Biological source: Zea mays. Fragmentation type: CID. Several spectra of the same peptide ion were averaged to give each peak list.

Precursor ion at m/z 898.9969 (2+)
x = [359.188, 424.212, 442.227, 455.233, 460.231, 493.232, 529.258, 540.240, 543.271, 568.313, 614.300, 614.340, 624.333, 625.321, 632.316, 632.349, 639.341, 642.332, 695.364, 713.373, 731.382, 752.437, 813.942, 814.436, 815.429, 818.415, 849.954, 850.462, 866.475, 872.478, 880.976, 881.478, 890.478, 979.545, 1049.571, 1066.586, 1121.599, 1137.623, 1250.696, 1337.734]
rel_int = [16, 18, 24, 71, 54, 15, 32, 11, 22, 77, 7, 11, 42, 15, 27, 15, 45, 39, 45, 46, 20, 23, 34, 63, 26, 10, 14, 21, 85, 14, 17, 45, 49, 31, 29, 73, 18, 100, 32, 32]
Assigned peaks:
- b4, 359.188
- b5-H2O, 442.227
- y4, 455.233
- b5, 460.231
- b6-H2O, 529.258
- y5, 568.313
- y6, 639.341
- b7-H2O, 642.332
- b8-H2O, 713.373
- b8, 731.382
- y7, 752.437
- y16++, 813.942
- y16++ isotope, 814.436
- b9, 818.415
- y8, 866.475
- parent-NH3++, 890.478
- y9, 979.545
- y10-NH3, 1049.571
- y10, 1066.586
- y11, 1137.623
- y12, 1250.696
- y13, 1337.734
Likeliest peptide: VASTTSLASLNLAIGNHK
Assignment confidence: very strong
Formula: C77H133N23O26
Calculated monoisotopic mass: 1795.9792 Da
Intensity explained: 72%
Order not shown by the fragments: V1-A2, S3-T4, G15-K18